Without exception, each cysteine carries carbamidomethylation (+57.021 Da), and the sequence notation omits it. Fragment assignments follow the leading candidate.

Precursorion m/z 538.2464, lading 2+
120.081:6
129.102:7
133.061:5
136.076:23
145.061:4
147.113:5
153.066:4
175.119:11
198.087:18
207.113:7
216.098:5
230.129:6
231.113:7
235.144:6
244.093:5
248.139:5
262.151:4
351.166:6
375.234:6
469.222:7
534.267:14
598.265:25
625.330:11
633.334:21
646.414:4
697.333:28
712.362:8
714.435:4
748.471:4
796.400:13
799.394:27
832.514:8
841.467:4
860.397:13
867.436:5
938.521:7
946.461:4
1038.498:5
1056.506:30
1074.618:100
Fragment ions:
mz,ion
175.119,y1 +R
469.222,y3 +FM[Oxidation]
598.265,y4 +E
697.333,y5 +V
860.397,y6 +Y
145.061,b2 +GS
216.098,b3 +A
534.267,y4-CH4SO
633.334,y5-CH4SO
796.400,y6-CH4SO
867.436,y7-CH4SO
198.087,b3-H2O
120.081,immonium F
136.076,immonium Y
Call: GSAYVEFM[Oxidation]R
Assignment confidence: 99%
PTMs: oxidation on M8
Calculated monoisotopic mass: 1074.4804 Da
Intensity explained: 40%
Bonds covered: 6 of 8
Measured neutral mass: 1074.478 Da

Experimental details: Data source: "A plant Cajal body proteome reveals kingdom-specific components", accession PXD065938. Sampled organism(s): Nicotiana benthamiana. Conditions of this sample: material: leaf nuclear fractions and isolated Cajal bodies; extract: fluorescence-activated sorted nuclei and particles, crosslink reversed; method: label-free, Orbitrap Exploris 480, top20 HCD; pooled peak list. The protease used was trypsin. Fragments with a clear isotope pattern were recalculated as singly charged ions.